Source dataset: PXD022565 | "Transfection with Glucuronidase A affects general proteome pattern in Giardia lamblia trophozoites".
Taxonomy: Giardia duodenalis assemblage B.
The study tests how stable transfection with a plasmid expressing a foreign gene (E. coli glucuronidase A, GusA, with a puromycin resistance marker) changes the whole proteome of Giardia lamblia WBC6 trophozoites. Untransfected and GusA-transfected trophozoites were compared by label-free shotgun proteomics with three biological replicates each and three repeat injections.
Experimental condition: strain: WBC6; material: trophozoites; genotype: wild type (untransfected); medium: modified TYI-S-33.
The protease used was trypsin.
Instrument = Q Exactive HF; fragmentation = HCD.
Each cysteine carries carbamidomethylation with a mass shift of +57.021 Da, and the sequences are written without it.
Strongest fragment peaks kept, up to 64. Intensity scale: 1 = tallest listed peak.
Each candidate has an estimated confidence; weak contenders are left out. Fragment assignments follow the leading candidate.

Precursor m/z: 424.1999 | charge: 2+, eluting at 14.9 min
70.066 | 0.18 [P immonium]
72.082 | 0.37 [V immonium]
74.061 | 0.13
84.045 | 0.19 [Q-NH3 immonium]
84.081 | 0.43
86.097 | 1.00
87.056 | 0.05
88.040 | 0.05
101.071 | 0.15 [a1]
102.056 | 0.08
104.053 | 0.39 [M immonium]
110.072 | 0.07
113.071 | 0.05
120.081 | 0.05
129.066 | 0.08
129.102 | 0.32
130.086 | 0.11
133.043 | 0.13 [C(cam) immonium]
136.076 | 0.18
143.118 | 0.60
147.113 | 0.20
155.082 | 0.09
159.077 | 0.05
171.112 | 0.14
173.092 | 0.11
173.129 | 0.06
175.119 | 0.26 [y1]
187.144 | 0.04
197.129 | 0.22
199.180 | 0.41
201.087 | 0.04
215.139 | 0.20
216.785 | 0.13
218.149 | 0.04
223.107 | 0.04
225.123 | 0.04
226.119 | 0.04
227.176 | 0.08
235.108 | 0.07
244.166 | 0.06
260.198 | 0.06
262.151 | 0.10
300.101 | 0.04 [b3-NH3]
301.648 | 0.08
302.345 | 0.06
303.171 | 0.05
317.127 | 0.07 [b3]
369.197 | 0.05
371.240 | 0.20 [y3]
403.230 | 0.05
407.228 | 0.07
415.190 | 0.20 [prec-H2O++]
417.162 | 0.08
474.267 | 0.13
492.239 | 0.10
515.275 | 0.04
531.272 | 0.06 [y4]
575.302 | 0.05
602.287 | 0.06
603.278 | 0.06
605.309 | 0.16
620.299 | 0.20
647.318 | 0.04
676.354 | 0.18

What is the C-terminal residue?
R, that is, arginine.

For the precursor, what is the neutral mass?
Neutral mass = 2 × (m/z − 1.00728) = 846.385 Da.

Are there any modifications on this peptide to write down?
No reportable modification.

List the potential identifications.
QGMCPVR
Certainty: 95%